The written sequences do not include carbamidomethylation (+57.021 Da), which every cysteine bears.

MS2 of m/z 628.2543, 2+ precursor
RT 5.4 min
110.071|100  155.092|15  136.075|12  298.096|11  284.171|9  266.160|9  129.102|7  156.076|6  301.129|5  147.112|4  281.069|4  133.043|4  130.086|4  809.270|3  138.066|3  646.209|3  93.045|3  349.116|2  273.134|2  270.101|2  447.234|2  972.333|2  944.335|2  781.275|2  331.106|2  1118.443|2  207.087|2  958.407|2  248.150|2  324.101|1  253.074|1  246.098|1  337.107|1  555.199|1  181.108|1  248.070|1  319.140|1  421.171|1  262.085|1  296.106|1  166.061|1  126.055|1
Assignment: HCSTCYYHK (confident)
Modifications: only the fixed ones
Calculated mass: 1254.4910 Da
Bonds covered: 6 of 8
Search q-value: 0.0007
Organism: Homo sapiens
Precursor neutral mass: 1254.494 Da
Order taken from the database: S3-C5
Peak identities: 110.071 -> imm H, 129.102 -> y1-H2O, 130.086 -> y1-NH3, 133.043 -> imm C(cam), 136.075 -> imm Y, 147.112 -> y1, 248.070 -> internal CS, 262.085 -> internal TC, 266.160 -> y2-H2O, 270.101 -> a2, 273.134 -> internal YH-CO, 284.171 -> y2, 296.106 -> internal CY-CO, 298.096 -> b2, 301.129 -> internal YH, 324.101 -> internal CY, 331.106 -> internal CST-H2O, 349.116 -> internal CST, 447.234 -> y3, 555.199 -> b8 2+, 646.209 -> b5, 781.275 -> a6, 809.270 -> b6, 944.335 -> a7, 958.407 -> y7, 972.333 -> b7, 1118.443 -> y8

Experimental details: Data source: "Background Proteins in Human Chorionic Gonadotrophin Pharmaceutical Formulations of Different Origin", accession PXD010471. Species: Homo sapiens. The study surveys proteins other than human chorionic gonadotrophin in commercial hCG pharmaceutical formulations. Several batches of urine-derived products and one recombinant product were digested and analysed by shotgun proteomics to identify contaminating urinary proteins. Digestion protease: trypsin. Instrument used: Q Exactive. Fragmentation used: HCD.